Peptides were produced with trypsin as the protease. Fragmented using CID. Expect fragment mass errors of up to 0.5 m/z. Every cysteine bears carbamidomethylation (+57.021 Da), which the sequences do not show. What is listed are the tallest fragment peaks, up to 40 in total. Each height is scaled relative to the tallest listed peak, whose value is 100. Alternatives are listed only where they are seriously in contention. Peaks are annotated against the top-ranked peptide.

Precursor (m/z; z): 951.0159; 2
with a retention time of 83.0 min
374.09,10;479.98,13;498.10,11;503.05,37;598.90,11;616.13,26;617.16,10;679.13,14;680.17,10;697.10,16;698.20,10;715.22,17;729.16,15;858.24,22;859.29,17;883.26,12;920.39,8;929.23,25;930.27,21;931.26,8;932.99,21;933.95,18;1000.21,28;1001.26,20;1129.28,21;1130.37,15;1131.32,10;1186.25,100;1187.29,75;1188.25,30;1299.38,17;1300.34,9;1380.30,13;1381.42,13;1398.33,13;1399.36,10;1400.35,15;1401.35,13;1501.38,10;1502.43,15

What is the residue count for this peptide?
The peptide has 18 residues.

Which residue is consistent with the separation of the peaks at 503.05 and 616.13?
gap=113.08; residue=leucine or isoleucine (L/I); residue mass=113.08

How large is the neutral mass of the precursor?
Mass (neutral) 1900.017 Da, computed as (m/z − 1.00728) × 2.

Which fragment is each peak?
374.09: y3 | 503.05: y4 | 616.13: y5 | 617.16: y5 13C | 697.10: b7-H2O | 715.22: b7 | 729.16: y6 | 858.24: y7 | 883.26: b9-H2O | 929.23: y8 | 1000.21: y9 | 1001.26: y9 13C | 1129.28: y10 | 1130.37: y10 13C | 1186.25: y11 | 1187.29: y11 13C | 1299.38: y12 | 1300.34: y12 13C | 1380.30: b14-H2O | 1381.42: b14-NH3 | 1398.33: b14 | 1399.36: b14 13C | 1400.35: y13 | 1401.35: y13 13C | 1501.38: y14

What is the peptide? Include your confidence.
AQSITTIGEAAELIENLK
Confidence: high, 99%

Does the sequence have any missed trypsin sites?
No missed sites.

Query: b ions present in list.
b7 and b14.

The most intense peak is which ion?
Peak at m/z 1186.25, assigned y11: the last 11 residues (GEAAELIENLK), charge 1+.